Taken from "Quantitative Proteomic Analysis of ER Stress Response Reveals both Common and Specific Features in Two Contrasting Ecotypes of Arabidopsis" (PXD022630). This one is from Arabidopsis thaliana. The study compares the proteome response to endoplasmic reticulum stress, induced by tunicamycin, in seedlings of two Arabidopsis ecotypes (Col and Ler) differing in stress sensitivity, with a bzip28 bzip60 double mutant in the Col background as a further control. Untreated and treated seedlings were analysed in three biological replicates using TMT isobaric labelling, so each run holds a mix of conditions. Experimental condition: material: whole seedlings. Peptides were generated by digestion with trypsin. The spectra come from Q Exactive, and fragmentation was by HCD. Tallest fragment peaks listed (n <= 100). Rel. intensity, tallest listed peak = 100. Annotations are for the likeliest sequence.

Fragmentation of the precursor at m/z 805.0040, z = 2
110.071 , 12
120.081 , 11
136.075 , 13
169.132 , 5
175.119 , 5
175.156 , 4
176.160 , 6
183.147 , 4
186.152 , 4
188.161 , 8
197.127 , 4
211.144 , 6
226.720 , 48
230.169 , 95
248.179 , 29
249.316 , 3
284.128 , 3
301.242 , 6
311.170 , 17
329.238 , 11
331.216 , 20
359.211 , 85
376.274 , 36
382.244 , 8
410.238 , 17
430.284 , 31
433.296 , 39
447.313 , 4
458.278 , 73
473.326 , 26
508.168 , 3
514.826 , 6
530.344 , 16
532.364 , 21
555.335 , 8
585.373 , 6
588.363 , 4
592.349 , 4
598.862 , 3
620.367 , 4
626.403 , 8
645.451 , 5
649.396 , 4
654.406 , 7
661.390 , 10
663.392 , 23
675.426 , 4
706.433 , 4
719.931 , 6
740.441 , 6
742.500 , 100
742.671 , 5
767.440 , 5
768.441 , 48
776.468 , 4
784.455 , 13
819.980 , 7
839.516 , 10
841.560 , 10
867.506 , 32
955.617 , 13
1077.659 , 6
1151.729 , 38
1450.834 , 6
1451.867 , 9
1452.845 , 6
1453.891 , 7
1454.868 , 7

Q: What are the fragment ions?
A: 169.132 = int VP-CO | 183.147 = int PI-CO | 197.127 = int VP | 211.144 = int PI | 230.169 = whole tag | 311.170 = int PVN | 331.216 = a(1)+ | 359.211 = b(1)+ | 376.274 = y(1)+ | 410.238 = int VPVN | 430.284 = a(2)+ | 433.296 = y(2)+ | 458.278 = b(2)+ | 532.364 = y(3)+ | 555.335 = b(3)+ | 620.367 = int PVNVPI | 626.403 = a(4)+ | 645.451 = y(4)+ | 654.406 = b(4)+ | 740.441 = a(5)+ | 742.500 = y(5)+ | 768.441 = b(5)+ | 839.516 = a(6)+ | 841.560 = y(6)+ | 867.506 = b(6)+ | 955.617 = y(7)+ | 1077.659 = b(8)+ | 1151.729 = y(9)+

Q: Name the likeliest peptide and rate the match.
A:
* (tmt)-EVPVNVPIVGK(tmt)	99%

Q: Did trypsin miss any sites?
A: Missed sites: 0.